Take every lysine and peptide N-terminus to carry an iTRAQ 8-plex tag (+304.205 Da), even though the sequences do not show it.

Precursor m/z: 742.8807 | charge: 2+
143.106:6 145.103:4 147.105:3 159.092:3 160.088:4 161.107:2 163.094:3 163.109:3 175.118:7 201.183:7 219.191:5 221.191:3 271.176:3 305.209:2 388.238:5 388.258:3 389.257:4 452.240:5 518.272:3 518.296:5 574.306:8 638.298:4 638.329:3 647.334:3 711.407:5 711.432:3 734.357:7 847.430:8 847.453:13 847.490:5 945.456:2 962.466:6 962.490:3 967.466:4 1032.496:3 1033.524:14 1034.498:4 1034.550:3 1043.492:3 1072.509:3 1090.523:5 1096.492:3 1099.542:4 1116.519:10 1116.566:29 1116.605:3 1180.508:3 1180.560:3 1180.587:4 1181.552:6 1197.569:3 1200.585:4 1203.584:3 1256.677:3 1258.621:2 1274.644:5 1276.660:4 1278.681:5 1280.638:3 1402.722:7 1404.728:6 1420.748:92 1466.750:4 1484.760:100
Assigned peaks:
y1: 175.118
y2-NH3: 271.176
y3: 389.257
b1: 452.240
y4: 518.296
y5: 647.334
y6: 734.357
y7: 847.453
y8-NH3: 945.456
y8: 962.490
b6: 967.466
y9: 1033.524
b7: 1096.492
b8: 1197.569
precursor: 1484.760
ID: M(+15.99)ADLSEETLR, 99%
PTMs: oxidation on M1
Elemental formula: C54[13C]7H105N16[15N]O23S
Monoisotopic mass: 1483.7495 Da
Explained intensity: 36%
Bond coverage: 9 of 9
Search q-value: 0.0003
Organism: Thermococcus eurythermalis
Neutral mass: 1483.747 Da
Order not fixed by the main ion series: none

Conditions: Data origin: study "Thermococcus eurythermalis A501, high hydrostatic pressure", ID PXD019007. Taxonomy: Thermococcus eurythermalis. Sample details: strain: A501; material: cells; medium: Thermococcales rich medium; genome: CP008887-CP008888. Protein digestion was performed with trypsin. Mass spectrometer used: TripleTOF 5600.